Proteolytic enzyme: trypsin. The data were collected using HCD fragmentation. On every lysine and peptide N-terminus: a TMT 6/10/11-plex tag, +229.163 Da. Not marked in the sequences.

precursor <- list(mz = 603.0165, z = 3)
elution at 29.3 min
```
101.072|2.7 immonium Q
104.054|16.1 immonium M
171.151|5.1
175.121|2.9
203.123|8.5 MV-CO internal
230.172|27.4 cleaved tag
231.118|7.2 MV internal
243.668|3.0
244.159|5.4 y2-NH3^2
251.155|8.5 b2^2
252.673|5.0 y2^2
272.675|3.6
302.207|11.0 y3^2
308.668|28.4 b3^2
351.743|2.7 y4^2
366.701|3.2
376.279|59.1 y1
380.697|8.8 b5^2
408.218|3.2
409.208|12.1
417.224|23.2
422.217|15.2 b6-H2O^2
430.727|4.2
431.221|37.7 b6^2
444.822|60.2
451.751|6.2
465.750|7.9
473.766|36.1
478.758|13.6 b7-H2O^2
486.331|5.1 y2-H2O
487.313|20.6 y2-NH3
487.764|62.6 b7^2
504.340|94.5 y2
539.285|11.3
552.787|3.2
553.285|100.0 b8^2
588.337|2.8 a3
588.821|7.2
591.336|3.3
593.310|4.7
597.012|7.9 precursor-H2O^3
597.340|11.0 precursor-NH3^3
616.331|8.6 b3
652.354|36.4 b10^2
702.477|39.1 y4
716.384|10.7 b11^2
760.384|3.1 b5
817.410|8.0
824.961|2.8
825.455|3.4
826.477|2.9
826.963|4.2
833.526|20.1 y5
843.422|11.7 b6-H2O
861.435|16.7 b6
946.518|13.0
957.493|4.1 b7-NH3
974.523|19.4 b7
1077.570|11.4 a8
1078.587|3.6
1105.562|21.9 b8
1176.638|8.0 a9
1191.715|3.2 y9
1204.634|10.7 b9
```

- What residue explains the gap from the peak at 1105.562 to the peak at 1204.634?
  The gap comes to 99.072. The residue that fits is valine (V), residue mass 99.068.

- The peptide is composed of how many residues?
  12 residues.

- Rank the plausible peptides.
  RDDGSTIMVVQK
Estimated confidence: almost certain

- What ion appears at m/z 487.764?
  The peak at m/z 487.764 belongs to b7^2, i.e. the first 7 residues (RDDGSTI), charge 2+.